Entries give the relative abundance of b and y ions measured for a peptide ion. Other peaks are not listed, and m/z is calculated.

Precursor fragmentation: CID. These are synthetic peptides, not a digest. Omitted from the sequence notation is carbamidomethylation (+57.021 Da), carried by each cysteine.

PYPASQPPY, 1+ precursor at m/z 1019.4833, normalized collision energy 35
358.1761 | 2 b3; 376.1867 | 34 y3; 429.2133 | 8 b4; 504.2453 | 2 y4; 516.2453 | 2 b5; 591.2773 | 1 y5; 644.3038 | 100 b6; 741.3566 | 15 b7
759.3672 | 83 y7; 838.4094 | 7 b8; 922.4305 | 2 y8

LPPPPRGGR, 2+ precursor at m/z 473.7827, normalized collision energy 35
175.1190 | 2 y1; 211.1441 | 9 b2; 271.6615 | 1 y5^2+; 289.1619 | 1 y3; 308.1969 | 2 b3; 320.1879 | 8 y6^2+; 368.7143 | 68 y7^2+; 405.2496 | 2 b4
417.2407 | 100 y8^2+; 445.2630 | 3 y4; 542.3157 | 4 y5; 639.3685 | 25 y6; 658.4035 | 1 b6; 736.4213 | 67 y7; 772.4464 | 2 b8; 833.4741 | 1 y8

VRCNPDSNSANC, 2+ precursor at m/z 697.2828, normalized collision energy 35
256.1768 | 7 b2; 293.0914 | 41 y2; 364.1285 | 9 y3; 415.1847 | 2 b7^2+; 416.2075 | 3 b3; 451.1606 | 15 y4; 472.2061 | 8 b8^2+; 515.7222 | 12 b9^2+
530.2504 | 56 b4; 551.2407 | 10 b10^2+; 565.2035 | 23 y5; 608.2622 | 100 b11^2+; 627.3032 | 15 b5; 647.7486 | 8 y11^2+; 652.2355 | 23 y6; 742.3301 | 37 b6
767.2625 | 2 y7; 829.3621 | 21 b7; 864.3152 | 50 y8; 943.4050 | 39 b8; 978.3582 | 5 y9; 1030.4370 | 27 b9; 1101.4742 | 90 b10; 1138.3888 | 13 y10
1215.5171 | 51 b11

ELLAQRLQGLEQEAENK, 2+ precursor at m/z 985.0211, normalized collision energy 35
356.2180 | 2 b3; 390.1983 | 5 y3; 427.2551 | 2 b4; 461.2354 | 23 y4; 555.3137 | 5 b5; 573.2753 | 3 y10^2+; 590.2780 | 11 y5; 690.3857 | 2 b12^2+
711.4148 | 22 b6; 718.3366 | 16 y6; 754.9070 | 4 b13^2+; 771.8972 | 4 y13^2+; 790.4255 | 3 b14^2+; 807.4157 | 24 y14^2+; 824.4988 | 23 b7; 847.3792 | 25 y7
863.9578 | 9 y15^2+; 911.9683 | 8 b16^2+; 920.4998 | 32 y16^2+; 952.5574 | 100 b8; 960.4633 | 6 y8; 1009.5789 | 14 b9; 1017.4847 | 39 y9; 1122.6630 | 59 b10
1145.5433 | 6 y10; 1251.7056 | 67 b11; 1258.6273 | 13 y11; 1379.7642 | 30 b12; 1414.7285 | 6 y12; 1508.8068 | 47 b13; 1542.7871 | 2 y13; 1579.8439 | 26 b14
1613.8242 | 4 y14; 1708.8865 | 40 b15; 1726.9082 | 1 y15; 1822.9293 | 6 b16

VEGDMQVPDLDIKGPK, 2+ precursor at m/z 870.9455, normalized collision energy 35
301.1870 | 3 y3; 401.1667 | 2 b4; 532.2072 | 3 b5; 542.3661 | 5 y5; 657.3930 | 2 y6; 660.2657 | 11 b6; 670.8658 | 6 y12^2+; 749.3663 | 1 b14^2+
756.8900 | 15 y14^2+; 759.3342 | 27 b7; 770.4771 | 10 y7; 821.4113 | 4 y15^2+; 856.3869 | 2 b8; 885.5040 | 1 y8; 971.4139 | 3 b9; 982.5568 | 100 y9
1081.6252 | 18 y10; 1084.4979 | 1 b10; 1199.5249 | 2 b11; 1209.6837 | 4 y11; 1312.6089 | 1 b12; 1340.7242 | 2 y12; 1440.7039 | 1 b13

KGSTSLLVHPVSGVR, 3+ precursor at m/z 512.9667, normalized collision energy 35
175.1190 | 3 y1; 274.1874 | 2 y2; 307.6847 | 20 y6^2+; 331.2088 | 2 y3; 376.2141 | 17 y7^2+; 418.2408 | 16 y4; 425.7483 | 3 y8^2+; 461.2354 | 1 b5
462.2691 | 31 b9^2+; 482.2903 | 4 y9^2+; 517.3093 | 5 y5; 538.8324 | 5 y10^2+; 560.3297 | 3 b11^2+; 574.3195 | 3 b6; 582.3484 | 6 y11^2+; 603.8457 | 3 b12^2+
614.3621 | 100 y6; 632.3564 | 6 b13^2+; 676.3882 | 11 y13^2+; 681.8906 | 3 b14^2+; 687.4036 | 8 b7; 704.8990 | 89 y14^2+; 751.4210 | 17 y7; 786.4720 | 37 b8
850.4894 | 5 y8; 923.5309 | 12 b9; 963.5734 | 2 y9

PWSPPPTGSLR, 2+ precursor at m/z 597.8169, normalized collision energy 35
284.1393 | 43 b2; 288.2030 | 2 y2; 364.2085 | 6 y7^2+; 371.1714 | 42 b3; 412.7349 | 17 y8^2+; 432.2565 | 1 y4; 456.2509 | 10 y9^2+; 468.2242 | 3 b4
533.3042 | 3 y5; 549.2905 | 5 y10^2+; 565.2769 | 39 b5; 630.3569 | 18 y6; 727.4097 | 12 y7; 820.3988 | 1 b8; 824.4625 | 84 y8; 911.4945 | 100 y9
1097.5739 | 2 y10

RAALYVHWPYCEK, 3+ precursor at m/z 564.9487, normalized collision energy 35
218.5967 | 1 y3^2+; 276.1554 | 4 y2; 288.1686 | 3 b5^2+; 299.1826 | 1 b3; 337.7029 | 6 b6^2+; 348.6547 | 2 y5^2+; 406.2323 | 68 b7^2+; 412.2667 | 3 b4
436.1860 | 7 y3; 441.6944 | 6 y6^2+; 499.2720 | 37 b8^2+; 510.2238 | 23 y7^2+; 547.7983 | 31 b9^2+; 559.7581 | 9 y8^2+; 575.3300 | 9 b5; 599.2494 | 4 y4
629.3300 | 7 b10^2+; 641.2897 | 1 y9^2+; 674.3984 | 59 b6; 696.3021 | 100 y5; 697.8317 | 9 y10^2+; 709.3453 | 8 b11^2+; 733.3503 | 2 y11^2+; 768.8688 | 3 y12^2+
773.8666 | 12 b12^2+; 811.4573 | 29 b7; 882.3815 | 35 y6; 997.5366 | 3 b8; 1019.4404 | 4 y7

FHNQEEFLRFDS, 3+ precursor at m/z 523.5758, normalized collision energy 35
221.0768 | 2 y2; 285.1346 | 2 b2; 319.1689 | 5 y5^2+; 328.6430 | 7 b5^2+; 368.1452 | 5 y3; 393.1643 | 38 b6^2+; 399.1775 | 1 b3; 457.2243 | 7 y7^2+
466.6985 | 24 b7^2+; 527.2361 | 1 b4; 585.7749 | 1 y9^2+; 601.2911 | 32 b9^2+; 637.3304 | 31 y5; 642.7964 | 2 y10^2+; 656.2787 | 7 b5; 674.8253 | 20 b10^2+
711.3259 | 5 y11^2+; 732.3387 | 100 b11^2+; 784.3988 | 20 y6; 785.3213 | 24 b6; 913.4414 | 4 y7; 932.3897 | 4 b7

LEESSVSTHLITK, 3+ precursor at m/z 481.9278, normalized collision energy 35
243.1339 | 24 b2; 248.1605 | 1 y2; 356.7213 | 1 y6^2+; 361.2445 | 1 y3; 372.1765 | 2 b3; 400.2372 | 3 y7^2+; 449.7715 | 1 y8^2+; 474.3286 | 1 y4
493.2875 | 3 y9^2+; 536.8035 | 10 y10^2+; 601.3248 | 100 y11^2+; 611.3875 | 1 y5; 665.8461 | 32 y12^2+; 712.4352 | 1 y6; 799.4672 | 3 y7

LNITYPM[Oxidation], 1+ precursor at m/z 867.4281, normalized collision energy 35
263.1060 | 85 y2; 341.2183 | 3 b3; 426.1693 | 23 y3; 442.2660 | 5 b4; 527.2170 | 15 y4; 605.3293 | 100 b5; 640.3011 | 5 y5; 702.3821 | 7 b6
754.3440 | 1 y6

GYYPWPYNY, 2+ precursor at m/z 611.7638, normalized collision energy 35
182.0812 | 4 y1; 221.0921 | 3 b2; 296.1241 | 4 y2; 384.1554 | 12 b3; 459.1874 | 3 y3; 481.2082 | 13 b4; 556.2402 | 100 y4; 667.2875 | 67 b5
742.3195 | 11 y5; 764.3402 | 3 b6; 839.3723 | 36 y6; 927.4036 | 7 b7; 1002.4356 | 3 y7; 1041.4465 | 8 b8

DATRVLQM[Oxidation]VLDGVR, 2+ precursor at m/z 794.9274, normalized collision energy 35
331.2088 | 100 y3; 737.4139 | 91 y13^2+; 1143.6190 | 9 b10; 1258.6460 | 91 b11